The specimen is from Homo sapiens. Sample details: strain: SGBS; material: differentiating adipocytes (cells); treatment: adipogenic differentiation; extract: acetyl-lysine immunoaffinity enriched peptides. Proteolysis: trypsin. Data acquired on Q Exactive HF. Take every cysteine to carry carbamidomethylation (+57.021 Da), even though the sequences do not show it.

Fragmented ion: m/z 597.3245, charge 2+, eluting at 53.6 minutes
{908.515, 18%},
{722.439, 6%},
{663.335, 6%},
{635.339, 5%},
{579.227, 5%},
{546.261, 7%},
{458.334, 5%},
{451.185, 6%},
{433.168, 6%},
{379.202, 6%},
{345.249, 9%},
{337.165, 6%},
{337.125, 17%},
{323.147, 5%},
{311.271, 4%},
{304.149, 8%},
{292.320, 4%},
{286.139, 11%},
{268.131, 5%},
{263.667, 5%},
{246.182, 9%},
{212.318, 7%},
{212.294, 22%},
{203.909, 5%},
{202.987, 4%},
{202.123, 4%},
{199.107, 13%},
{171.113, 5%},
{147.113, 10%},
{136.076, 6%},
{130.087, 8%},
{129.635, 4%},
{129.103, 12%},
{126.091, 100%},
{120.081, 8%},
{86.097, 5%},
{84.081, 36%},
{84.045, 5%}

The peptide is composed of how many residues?
The peptide has 10 residues.

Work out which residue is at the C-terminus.
K = lysine.

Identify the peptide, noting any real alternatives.
* DK(ac)GEYTLVVK (fairly high, 95%)

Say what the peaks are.
84.045	Imm-E-H2O
84.081	Imm-K-NH3
86.097	Imm-L/I
126.091	Imm-K(ac)-NH3
129.103	y1-H2O
130.087	y1-NH3
136.076	Imm-Y
147.113	y1
246.182	y2
268.131	b2-H2O
286.139	b2
345.249	y3
451.185	int GEYT
458.334	y4
722.439	y6
908.515	y8

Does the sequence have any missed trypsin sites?
None were missed.

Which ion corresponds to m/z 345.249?
The peak at m/z 345.249 belongs to y3, i.e. the last 3 residues (VVK), charge 1+.

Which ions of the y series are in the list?
y1, y2, y3, y4, y6 and y8.